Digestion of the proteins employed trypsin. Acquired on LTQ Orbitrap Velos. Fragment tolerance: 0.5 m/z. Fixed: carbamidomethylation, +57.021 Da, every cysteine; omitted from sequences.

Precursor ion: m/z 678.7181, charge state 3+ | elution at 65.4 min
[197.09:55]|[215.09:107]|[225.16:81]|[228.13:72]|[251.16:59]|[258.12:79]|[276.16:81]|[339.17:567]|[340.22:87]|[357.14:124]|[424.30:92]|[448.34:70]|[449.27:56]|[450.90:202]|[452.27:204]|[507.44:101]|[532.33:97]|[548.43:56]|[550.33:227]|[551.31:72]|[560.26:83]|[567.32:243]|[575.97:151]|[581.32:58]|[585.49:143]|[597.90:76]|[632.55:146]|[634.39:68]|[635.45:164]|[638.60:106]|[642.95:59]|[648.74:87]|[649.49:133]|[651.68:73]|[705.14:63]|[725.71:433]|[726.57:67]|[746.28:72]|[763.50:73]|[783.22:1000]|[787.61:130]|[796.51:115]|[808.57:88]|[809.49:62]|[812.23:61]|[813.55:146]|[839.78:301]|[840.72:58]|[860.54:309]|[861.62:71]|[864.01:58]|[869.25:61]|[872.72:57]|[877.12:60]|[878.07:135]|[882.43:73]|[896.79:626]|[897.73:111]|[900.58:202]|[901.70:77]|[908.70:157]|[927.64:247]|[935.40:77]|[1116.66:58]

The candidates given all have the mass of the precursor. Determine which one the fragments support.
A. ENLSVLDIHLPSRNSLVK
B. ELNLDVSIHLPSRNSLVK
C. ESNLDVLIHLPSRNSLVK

It is B, ELNLDVSIHLPSRNSLVK.

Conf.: 99%
Peak labels:
783.22 y14++
896.79 y16++
725.71 y13++
839.78 y15++
452.27 b4-H2O
900.58 y8
575.97 y10++
632.55 y11++
585.49 b5
357.14 b3
215.09 a2
507.44 y9++
560.26 y5 or y15+++
225.16 b2-H2O
901.70 y8 isotope
228.13 y2-H2O
1116.66 b10-H2O